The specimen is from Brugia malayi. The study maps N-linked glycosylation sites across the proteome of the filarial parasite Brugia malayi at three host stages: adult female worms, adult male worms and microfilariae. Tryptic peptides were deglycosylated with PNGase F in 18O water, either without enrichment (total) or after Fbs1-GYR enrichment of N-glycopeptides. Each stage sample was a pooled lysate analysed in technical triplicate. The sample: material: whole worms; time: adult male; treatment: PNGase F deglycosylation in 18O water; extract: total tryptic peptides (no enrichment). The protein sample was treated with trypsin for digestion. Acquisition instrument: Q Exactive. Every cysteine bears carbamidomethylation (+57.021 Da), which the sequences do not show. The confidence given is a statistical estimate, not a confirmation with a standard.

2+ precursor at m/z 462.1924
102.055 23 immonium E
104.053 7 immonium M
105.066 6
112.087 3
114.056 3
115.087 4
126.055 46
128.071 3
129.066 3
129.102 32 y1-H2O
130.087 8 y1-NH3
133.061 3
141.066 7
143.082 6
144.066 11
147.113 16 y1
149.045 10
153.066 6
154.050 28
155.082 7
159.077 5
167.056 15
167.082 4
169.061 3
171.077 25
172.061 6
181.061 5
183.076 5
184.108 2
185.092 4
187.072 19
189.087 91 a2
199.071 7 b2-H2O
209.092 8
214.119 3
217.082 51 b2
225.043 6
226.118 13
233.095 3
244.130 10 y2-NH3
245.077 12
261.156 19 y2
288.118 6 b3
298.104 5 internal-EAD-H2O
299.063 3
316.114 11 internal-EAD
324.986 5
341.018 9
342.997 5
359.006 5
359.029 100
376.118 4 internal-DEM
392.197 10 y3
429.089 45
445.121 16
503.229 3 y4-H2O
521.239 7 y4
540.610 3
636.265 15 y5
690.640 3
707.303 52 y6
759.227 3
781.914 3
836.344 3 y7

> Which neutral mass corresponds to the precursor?
That works out to 922.370 Da: (m/z − 1.00728) × 2.

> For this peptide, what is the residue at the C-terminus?
Residue: lysine (K).

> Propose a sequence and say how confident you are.
SEADEMNK, probability 99%

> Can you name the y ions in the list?
y1, y2, y3, y4, y5, y6 and y7.

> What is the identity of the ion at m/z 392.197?
m/z 392.197 is assigned as y3, that is, the last 3 residues (MNK), charge 1+.

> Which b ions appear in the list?
b2 and b3.